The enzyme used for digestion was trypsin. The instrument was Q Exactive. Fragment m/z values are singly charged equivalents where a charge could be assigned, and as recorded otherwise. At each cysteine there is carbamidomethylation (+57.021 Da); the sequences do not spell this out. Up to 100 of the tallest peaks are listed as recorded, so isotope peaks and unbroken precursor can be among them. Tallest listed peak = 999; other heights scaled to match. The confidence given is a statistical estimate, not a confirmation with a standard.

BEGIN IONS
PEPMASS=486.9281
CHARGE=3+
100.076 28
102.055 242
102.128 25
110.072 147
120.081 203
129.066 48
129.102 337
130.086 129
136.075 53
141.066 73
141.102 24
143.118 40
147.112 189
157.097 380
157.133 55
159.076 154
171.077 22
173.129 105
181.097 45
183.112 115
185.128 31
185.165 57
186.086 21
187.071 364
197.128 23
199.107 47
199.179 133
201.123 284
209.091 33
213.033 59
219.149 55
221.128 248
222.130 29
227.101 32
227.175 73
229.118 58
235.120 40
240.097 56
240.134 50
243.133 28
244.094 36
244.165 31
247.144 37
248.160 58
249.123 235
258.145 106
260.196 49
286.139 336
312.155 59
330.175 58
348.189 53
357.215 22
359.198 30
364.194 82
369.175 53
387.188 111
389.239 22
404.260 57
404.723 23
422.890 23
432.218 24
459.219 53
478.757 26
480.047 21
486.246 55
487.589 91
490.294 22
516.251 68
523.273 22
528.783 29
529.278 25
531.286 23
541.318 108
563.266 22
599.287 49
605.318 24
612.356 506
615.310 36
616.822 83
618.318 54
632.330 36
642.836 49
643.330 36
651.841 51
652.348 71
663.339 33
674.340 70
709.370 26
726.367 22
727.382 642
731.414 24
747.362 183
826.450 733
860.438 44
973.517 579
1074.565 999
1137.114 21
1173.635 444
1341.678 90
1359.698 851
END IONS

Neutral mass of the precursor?
Using (m/z − 1.00728) × 3, the mass is 1457.762 Da.

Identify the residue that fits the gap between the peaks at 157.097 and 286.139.
Delta = 129.042; match: glutamate (E) (residue mass 129.043).

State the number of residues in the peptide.
It contains 13 residues.

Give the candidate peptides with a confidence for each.
VGEVTFVDAHRTK
Estimated probability: 0.99

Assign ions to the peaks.
imm(E) (102.055) | imm(H) (110.072) | imm(F) (120.081) | a2 (129.102) | y1-NH3 (130.086) | y1 (147.112) | b2 (157.097) | internal GE-CO (159.076) | internal VT-CO (173.129) | internal VT-H2O (183.112) | internal GE (187.071) | internal VT (201.123) | internal FV-CO (219.149) | internal TF-CO (221.128) | internal TF-CO iso1 (222.130) | internal EV (229.118) | internal FV (247.144) | y2 (248.160) | internal TF (249.123) | a3 (258.145) | b3 (286.139) | internal VTF (348.189) | y6 2+ (364.194) | internal GEVT (387.188) | y3 (404.260) | y7-H2O 2+ (404.723) | y9-H2O 2+ (528.783) | y9-NH3 2+ (529.278) | y4 (541.318) | y5 (612.356) | b6-H2O (615.310) | y11-H2O 2+ (642.836) | y11 2+ (651.841) | y11 2+ iso1 (652.348) | y6-H2O (709.370) | y6 (727.382) | y7 (826.450) | y8 (973.517) | y9 (1074.565) | y10 (1173.635) | y12-H2O (1341.678) | y12 (1359.698)

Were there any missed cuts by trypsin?
Missed sites: 1, after R11.

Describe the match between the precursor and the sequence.
Theoretical m/z = 486.9282, thus error = -0.1 ppm.

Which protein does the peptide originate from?
Serine/arginine-rich splicing factor 5 (srsf5a, Q6TGT9), residues 136 to 148.

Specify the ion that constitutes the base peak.
At m/z 1074.565: y9, corresponding to the last 9 residues (TFVDAHRTK), charge 1+.